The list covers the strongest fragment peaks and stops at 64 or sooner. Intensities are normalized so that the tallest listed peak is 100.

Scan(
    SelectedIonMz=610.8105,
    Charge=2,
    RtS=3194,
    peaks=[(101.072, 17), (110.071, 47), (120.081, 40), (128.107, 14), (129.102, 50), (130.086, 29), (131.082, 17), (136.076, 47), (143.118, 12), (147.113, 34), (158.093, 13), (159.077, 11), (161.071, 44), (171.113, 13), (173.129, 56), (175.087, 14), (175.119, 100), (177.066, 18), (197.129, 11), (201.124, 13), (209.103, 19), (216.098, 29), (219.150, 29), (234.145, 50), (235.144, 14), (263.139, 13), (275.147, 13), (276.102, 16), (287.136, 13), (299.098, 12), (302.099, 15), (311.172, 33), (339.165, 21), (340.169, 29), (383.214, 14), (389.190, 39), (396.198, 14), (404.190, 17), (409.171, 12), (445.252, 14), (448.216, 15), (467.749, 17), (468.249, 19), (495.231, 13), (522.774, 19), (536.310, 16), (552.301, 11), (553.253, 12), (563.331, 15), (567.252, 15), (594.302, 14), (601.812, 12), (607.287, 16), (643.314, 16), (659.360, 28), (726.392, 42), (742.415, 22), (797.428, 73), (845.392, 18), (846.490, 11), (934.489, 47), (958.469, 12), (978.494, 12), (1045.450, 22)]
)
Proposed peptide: SAQHAYQLFR
Confidence: 99%
Not ruled out: none
Mods: none
Precursor mass error: -2.7 ppm
Intensity explained: 36%
Backbone bonds with an ion: 6 of 9
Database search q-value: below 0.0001
Source protein: Serine protease SPPA, chloroplastic (SPPA, Q9C9C0)
Residues: 533-542
Observed mass: 1219.606 Da
Order not fixed by the main ion series: S1-A2, Q7-F9
Peaks accounted for: 101.072: immonium Q; 110.071: immonium H; 120.081: immonium F; 131.082: a2; 136.076: immonium Y; 158.093: y1-17; 159.077: b2; 175.119: y1; 287.136: b3; 467.749: y7^2+; 468.249: y7^2+ isotope; 495.231: b5; 563.331: y4; 601.812: parent-18^2+; 726.392: y5; 797.428: y6; 934.489: y7

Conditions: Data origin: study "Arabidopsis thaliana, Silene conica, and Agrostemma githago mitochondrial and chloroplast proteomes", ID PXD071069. Conditions of this sample: organism: Arabidopsis thaliana; strain: Col-0; material: purified chloroplasts from rosette leaves; time: about 9 weeks after sowing; medium: potting mix, short day (10 h light); extract: PreOmics iST lysis, S-trap tryptic digest. Enzyme used for proteolysis: trypsin. Setup: Q Exactive HF, HCD.